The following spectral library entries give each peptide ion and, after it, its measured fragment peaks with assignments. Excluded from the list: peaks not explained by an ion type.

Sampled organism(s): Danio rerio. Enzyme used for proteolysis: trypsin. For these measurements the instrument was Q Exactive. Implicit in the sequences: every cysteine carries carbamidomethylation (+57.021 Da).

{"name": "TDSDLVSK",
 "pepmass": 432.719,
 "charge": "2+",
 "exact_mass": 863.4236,
 "masses": [72.081, 74.061, 84.081, 86.097, 129.102, 130.086, 147.113, 189.087, 215.139, 217.082, 234.145, 316.150, 318.094, 333.212, 446.298, 648.355],
 "heights": [395, 999, 395, 806, 963, 224, 489, 249, 167, 245, 355, 162, 74, 119, 83, 179],
 "ion": ["immonium V", "a1", "immonium K-NH3", "immonium L/I", "y1-H2O", "y1-NH3", "y1", "a2", "y4-NH3++", "b2", "y2", "internal SDL", "internal DSD", "y3", "y4", "y6"]}
Assignment confidence: very high, 99%

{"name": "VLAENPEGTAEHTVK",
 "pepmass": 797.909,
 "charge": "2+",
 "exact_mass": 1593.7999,
 "masses": [110.071, 129.102, 130.086, 147.113, 173.092, 185.129, 185.165, 201.087, 213.159, 226.081, 227.103, 244.093, 284.196, 314.171, 315.129, 413.238, 484.288, 534.770, 684.373, 785.413, 842.436, 971.478, 1050.517, 1068.531, 1165.554, 1182.573, 1311.620, 1382.644],
 "heights": [77, 137, 72, 179, 75, 108, 472, 181, 528, 70, 70, 76, 248, 105, 207, 70, 172, 197, 94, 95, 322, 111, 196, 999, 73, 239, 105, 122],
 "ion": ["immonium H", "y1-H2O", "y1-NH3", "y1", "internal TA", "internal LA", "a2", "internal AE", "b2", "internal EN-H2O", "internal PE", "internal EN", "b3", "internal LAE", "internal AEN", "b4", "y4", "y10++", "y6", "y7", "y8", "y9", "y10-H2O", "y10", "y11-NH3", "y11", "y12", "y13"]}
Assignment confidence: very high, 99%

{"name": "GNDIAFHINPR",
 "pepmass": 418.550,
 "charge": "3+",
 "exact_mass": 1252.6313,
 "masses": [110.071, 120.081, 155.045, 172.071, 175.118, 272.171, 318.681, 356.169, 386.214, 392.215, 427.734, 499.297, 636.355, 783.423],
 "heights": [684, 412, 231, 233, 531, 197, 999, 189, 321, 273, 333, 765, 522, 200],
 "ion": ["immonium H", "immonium F", "b2-NH3", "b2", "y1", "y2", "y5++", "internal AFH", "y3", "y6++", "y7++", "y4", "y5", "y6"]}
Assignment confidence: very high, 99%

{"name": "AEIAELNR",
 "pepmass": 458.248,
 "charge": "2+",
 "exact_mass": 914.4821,
 "masses": [84.045, 86.097, 102.055, 157.133, 158.092, 173.092, 175.118, 185.128, 201.086, 272.134, 289.161, 296.159, 314.170, 385.216, 402.245, 513.279, 531.287, 584.312, 585.298, 602.323, 715.406],
 "heights": [34, 999, 190, 82, 22, 658, 143, 84, 775, 72, 59, 21, 151, 47, 255, 24, 335, 21, 32, 846, 459],
 "ion": ["immonium E-H2O", "immonium L/I", "immonium E", "internal IA-CO", "y1-NH3", "a2", "y1", "internal IA", "b2", "y2-NH3", "y2", "b3-H2O", "b3", "y3-NH3", "y3", "y4-H2O", "y4", "y5-H2O", "y5-NH3", "y5", "y6"]}
Assignment confidence: very high, 99%